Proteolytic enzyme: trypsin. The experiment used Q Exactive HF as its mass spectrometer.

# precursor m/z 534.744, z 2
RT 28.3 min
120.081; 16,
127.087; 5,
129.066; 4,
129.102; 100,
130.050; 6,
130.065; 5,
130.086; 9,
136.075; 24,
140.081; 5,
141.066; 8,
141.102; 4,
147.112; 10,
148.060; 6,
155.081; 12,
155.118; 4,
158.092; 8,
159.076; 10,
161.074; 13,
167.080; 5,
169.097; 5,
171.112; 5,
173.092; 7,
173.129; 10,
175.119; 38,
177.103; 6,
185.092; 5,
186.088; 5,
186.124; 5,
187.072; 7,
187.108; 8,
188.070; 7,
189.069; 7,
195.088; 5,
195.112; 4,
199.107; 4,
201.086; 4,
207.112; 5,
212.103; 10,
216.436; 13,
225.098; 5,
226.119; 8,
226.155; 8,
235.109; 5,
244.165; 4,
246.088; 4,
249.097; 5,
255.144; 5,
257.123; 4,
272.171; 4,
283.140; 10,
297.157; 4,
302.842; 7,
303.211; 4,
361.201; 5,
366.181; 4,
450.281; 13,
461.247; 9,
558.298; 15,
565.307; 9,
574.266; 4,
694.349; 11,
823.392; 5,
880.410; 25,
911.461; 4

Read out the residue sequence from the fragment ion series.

Given a precursor m/z of 534.744 and a charge of 2+, the neutral mass equals 1067.473 Da.

y ladder, read from the C-terminal end, beginning with water plus a proton (19.018):
y1 175.119: +156.101 = R
y2 303.211: +128.092 = K
y3 450.281: +147.070 = F
y4 565.307: +115.026 = D
y5 694.349: +129.042 = E
y6 823.392: +129.043 = E
y7 880.410: +57.018 = G
From the last y ion to the whole peptide (MH+): 188.07 = a gap consistent with G + M, or S + T

Start at 1.007 (a proton) and follow the b series from the N-terminus:
b2 189.069: +188.062 = a gap consistent with G + M, or S + T
b3 246.088: +57.019 = G

Combined: {188.062}GEEDFKR. These steps give only the mass of each gap.

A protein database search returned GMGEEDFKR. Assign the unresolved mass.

188.062 = GM (calculated 188.062)
Peptide mass: 1067.471 Da (calculated).

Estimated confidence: 99%
Labelled peaks: 175.119 = y1, 303.211 = y2, 450.281 = y3, 565.307 = y4, 694.349 = y5, 823.392 = y6, 880.410 = y7, 189.069 = b2, 246.088 = b3, 158.092 = y1-NH3, 161.074 = a2, 120.081 = immonium F